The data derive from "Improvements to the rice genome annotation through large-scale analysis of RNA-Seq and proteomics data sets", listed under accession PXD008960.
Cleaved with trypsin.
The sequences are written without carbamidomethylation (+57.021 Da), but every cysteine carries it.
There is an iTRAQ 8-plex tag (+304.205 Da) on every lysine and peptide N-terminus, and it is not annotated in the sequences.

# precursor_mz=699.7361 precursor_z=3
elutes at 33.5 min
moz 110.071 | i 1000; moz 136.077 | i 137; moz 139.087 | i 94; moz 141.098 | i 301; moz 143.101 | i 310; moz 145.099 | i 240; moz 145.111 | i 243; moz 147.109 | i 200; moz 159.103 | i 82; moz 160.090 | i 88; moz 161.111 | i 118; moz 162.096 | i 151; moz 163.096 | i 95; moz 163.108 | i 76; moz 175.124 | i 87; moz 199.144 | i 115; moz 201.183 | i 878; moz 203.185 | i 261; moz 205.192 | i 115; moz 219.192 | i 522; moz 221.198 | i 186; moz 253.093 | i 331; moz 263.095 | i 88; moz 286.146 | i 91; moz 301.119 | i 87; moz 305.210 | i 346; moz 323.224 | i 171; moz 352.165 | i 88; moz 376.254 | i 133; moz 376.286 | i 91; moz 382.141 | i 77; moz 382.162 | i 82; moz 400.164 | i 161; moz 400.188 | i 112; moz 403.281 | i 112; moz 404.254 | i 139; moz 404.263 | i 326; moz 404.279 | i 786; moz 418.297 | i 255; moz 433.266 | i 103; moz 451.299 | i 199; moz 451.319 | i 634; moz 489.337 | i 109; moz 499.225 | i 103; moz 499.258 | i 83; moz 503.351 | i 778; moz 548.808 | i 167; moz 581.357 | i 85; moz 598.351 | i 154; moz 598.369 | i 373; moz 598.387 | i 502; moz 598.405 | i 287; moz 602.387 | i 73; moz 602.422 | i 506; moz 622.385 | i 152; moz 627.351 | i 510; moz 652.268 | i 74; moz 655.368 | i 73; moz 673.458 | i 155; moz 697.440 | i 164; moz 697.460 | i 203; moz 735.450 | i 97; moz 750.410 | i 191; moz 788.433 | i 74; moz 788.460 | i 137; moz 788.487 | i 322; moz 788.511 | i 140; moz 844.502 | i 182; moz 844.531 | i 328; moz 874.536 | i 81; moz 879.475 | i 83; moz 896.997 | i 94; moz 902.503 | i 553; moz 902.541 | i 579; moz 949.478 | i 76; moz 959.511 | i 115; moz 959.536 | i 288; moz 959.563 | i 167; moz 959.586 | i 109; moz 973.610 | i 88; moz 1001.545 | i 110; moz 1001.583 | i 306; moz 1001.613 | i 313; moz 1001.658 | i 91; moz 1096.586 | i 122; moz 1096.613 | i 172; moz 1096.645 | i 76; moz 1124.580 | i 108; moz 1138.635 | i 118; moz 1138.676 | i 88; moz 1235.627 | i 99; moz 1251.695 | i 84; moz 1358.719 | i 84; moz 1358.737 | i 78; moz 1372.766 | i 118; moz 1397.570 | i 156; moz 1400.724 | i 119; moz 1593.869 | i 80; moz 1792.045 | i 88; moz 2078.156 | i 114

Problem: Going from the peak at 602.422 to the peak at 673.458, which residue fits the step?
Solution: Taking the difference yields 71.036, in agreement with alanine (A), residue mass 71.037.

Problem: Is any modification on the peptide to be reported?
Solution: No, nothing to report.

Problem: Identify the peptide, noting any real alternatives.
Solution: VVVADNVHDFVFK, high

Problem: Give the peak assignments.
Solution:
110.07,imm H
404.28,b1
503.35,b2
451.32,y1
902.54,b6
627.35,b9++
602.42,b3
598.39,y2
844.53,y4
788.49,b5
1001.58,b7
697.46,y3
750.41,b11++
1096.61,y6
548.81,y6++
959.56,y5
400.16,HDF internal
673.46,b4
598.35,y7++
1400.72,b10
1138.64,b8
1372.77,a10
376.29,a1
352.17,VHD internal
581.36,y2-NH3
874.54,a6
655.37,y8++

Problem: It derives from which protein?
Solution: Protein disulfide isomerase-like 1-1 (PDIL1-1, Q53LQ0), residues 388 to 400; it is shared, with other genes numbering 2.

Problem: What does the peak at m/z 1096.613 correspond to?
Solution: m/z 1096.613 is labelled y6, which refers to the last 6 residues (HDFVFK), charge 1+.

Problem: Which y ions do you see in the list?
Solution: y1, y2, y3, y4, y5, y6, y7 and y8.

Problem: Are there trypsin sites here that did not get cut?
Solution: Count: 0.